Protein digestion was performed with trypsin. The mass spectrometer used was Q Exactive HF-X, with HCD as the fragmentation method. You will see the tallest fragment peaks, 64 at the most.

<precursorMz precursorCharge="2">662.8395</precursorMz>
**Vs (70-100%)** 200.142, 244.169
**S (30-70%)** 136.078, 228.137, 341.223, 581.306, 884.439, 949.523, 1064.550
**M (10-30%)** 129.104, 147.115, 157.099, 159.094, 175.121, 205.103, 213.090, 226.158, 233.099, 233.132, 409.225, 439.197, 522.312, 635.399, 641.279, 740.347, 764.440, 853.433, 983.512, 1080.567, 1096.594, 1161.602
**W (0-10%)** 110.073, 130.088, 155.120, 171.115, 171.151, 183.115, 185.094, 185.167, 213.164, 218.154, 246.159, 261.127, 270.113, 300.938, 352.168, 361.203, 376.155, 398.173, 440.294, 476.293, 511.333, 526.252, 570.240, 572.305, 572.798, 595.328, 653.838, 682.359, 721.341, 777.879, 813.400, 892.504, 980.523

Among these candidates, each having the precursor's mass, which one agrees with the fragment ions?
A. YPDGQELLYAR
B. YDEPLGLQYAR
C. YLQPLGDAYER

A, YPDGQELLYAR.

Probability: 99%
Ion assignments:
136.078: imm. Y
175.121: y1
233.132: a2
246.159: y2
261.127: b2
270.113: internal PDG
376.155: b3
398.173: internal PDGQ
409.225: y3
522.312: y4
572.305: y10-H2O++
572.798: y10-NH3++
581.306: y10++
635.399: y5
653.838: prec-H2O++
764.440: y6
892.504: y7
949.523: y8
1064.550: y9
1161.602: y10
Further peaks fit a co-eluting peptide: NILVAMSHVDPK (2+), giving y1 147.115, b2 228.137, y2 244.169, b3 341.223, b4 440.294, b5 511.333, y5 595.328, y6 682.359, y7 813.400, y8 884.439, y9 983.512, b10 1080.567, y10 1096.594